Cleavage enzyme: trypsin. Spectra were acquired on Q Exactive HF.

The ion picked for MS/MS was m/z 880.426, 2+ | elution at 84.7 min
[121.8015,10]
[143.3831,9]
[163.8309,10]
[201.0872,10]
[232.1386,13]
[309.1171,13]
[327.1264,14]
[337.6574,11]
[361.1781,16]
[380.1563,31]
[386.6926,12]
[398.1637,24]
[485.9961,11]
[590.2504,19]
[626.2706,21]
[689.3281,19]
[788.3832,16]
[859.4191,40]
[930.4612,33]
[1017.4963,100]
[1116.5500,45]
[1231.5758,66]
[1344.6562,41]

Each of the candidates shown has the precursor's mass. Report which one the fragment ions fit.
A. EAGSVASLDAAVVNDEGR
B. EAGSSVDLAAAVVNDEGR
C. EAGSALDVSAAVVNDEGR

C

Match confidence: 0.99
Annotation: 201.09: b2, 232.14: y2, 327.13: b4-H2O, 361.18: y3, 398.16: b5-H2O, 590.25: y5, 626.27: b7-H2O, 689.33: y6, 788.38: y7, 859.42: y8, 930.46: y9, 1017.50: y10, 1116.55: y11, 1231.58: y12, 1344.66: y13